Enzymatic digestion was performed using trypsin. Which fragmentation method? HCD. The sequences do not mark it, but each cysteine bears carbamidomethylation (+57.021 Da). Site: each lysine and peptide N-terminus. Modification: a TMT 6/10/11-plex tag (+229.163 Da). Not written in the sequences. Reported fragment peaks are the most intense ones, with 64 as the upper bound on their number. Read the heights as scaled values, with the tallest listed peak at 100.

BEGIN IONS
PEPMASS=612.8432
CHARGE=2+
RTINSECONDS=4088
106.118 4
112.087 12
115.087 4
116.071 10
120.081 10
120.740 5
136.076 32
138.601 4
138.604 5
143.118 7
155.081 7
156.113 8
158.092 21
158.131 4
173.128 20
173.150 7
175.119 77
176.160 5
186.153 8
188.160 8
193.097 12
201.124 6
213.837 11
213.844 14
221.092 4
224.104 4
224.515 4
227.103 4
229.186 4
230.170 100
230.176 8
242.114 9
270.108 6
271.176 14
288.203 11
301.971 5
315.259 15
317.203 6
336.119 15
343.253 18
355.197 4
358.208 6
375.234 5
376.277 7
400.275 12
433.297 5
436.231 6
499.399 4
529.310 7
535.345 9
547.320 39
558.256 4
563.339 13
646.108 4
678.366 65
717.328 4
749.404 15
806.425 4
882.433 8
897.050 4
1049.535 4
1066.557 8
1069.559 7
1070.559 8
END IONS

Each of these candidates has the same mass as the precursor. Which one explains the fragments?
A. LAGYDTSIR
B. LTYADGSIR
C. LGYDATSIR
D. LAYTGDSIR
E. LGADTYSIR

Answer: C (LGYDATSIR).

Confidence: high, 99%
Peak labels:
- 112.087: immonium R-NH3
- 136.076: immonium Y
- 158.092: y1-NH3
- 173.128: internal SI-CO
- 175.119: y1
- 193.097: internal GY-CO
- 201.124: internal SI
- 221.092: internal GY
- 230.170: tag ion
- 271.176: y2-NH3
- 288.203: y2
- 315.259: a1
- 336.119: internal GYD
- 343.253: b1
- 358.208: y3-NH3
- 375.234: y3
- 400.275: b2
- 529.310: y5-H2O
- 535.345: a3
- 547.320: y5
- 563.339: b3
- 678.366: b4
- 749.404: b5
- 882.433: y8